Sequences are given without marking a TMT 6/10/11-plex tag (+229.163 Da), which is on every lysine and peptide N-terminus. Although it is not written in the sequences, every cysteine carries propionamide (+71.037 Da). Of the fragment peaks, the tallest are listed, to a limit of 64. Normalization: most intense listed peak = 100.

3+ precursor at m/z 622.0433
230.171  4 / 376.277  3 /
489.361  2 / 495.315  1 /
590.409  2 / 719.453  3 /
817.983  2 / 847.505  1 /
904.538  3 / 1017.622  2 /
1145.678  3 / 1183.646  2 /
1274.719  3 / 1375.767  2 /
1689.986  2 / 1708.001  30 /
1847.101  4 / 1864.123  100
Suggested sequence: GKMELQETIK
How sure: 0.90
Modified residues: only the fixed ones | Molecular formula: C74[13C]12H149N16[15N]3O23S | Theoretical neutral mass: 1863.1108 Da | Matched intensity: 76% | Cleavages seen: 6 of 9 | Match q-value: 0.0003 | Protein: NADH dehydrogenase [ubiquinone] 1 alpha subcomplex subunit 6 (Ndufa6, Q9CQZ5) | Position in protein: 89-98
Fragment ions: y1 376.277 | y2 489.361 | y3 590.409 | y4 719.453 | y5 847.505 | b4 904.538 | b5 1017.622 | b6 1145.678 | b7 1274.719 | b8 1375.767 | precursor 1864.123 | cleaved tag 230.171

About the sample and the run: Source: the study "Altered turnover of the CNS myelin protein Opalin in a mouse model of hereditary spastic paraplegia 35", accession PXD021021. Sampled organism(s): Mus musculus. Conditions of this sample: material: brain myelin; mixed conditions: wild type and FA2H knockout at 6, 13 and 17 months. The proteins underwent trypsin digestion. MS used: LTQ Orbitrap Velos. These are deconvoluted peaks, so an ion of higher charge, the precursor included, can appear at its 1+ m/z.